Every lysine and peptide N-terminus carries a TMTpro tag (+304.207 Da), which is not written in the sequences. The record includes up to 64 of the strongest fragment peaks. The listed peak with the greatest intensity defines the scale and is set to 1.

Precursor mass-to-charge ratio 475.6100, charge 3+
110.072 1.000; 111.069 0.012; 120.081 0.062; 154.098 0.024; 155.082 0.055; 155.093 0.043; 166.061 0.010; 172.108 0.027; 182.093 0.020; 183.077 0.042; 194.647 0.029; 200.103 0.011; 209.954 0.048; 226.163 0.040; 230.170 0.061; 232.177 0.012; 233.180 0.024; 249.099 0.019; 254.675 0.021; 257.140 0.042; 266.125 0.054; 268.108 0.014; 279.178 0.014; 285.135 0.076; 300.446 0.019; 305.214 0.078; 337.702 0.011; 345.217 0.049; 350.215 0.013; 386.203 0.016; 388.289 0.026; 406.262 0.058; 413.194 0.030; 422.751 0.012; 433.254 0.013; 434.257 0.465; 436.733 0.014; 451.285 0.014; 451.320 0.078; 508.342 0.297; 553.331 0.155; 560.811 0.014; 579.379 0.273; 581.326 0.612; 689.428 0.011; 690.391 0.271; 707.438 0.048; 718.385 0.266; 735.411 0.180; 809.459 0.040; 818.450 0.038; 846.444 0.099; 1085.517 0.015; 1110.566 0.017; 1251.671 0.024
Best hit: EFHQAGK (99%)
Molecular formula: C52[13C]14H103N13[15N]4O17; Precursor error: +0.9 ppm; Bonds covered: 6 of 6; Protein match: Glutamine amidotransferase-like class 1 domain-containing protein 3, mitochondrial (GATD3, P0DPI2); Protein positions: 165-171; Protein's organism: Homo sapiens; Precursor neutral mass: 1423.808 Da; Order not fixed by the main ion series: none
Peak identities: 110.072 imm H, 581.326 b2, 434.257 b1, 508.342 y2, 579.379 y3, 690.391 a3, 718.385 b3, 553.331 a2, 846.444 b4, 305.214 whole tag, 451.320 y1, 285.135 internal FH, 120.081 imm F, 406.262 a1, 266.125 internal HQ, 707.438 y4, 257.140 internal FH-28, 226.163 y1^2, 818.450 a4, 413.194 internal FHQ, 172.108 internal QA-28, 254.675 y2^2, 422.751 y5^2, 689.428 y4-18, 200.103 internal QA

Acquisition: This one is from Homo sapiens. Cleaved with trypsin. Run on Q Exactive HF-X. Fragment peaks have been charge-reduced to 1+ wherever their charge could be determined.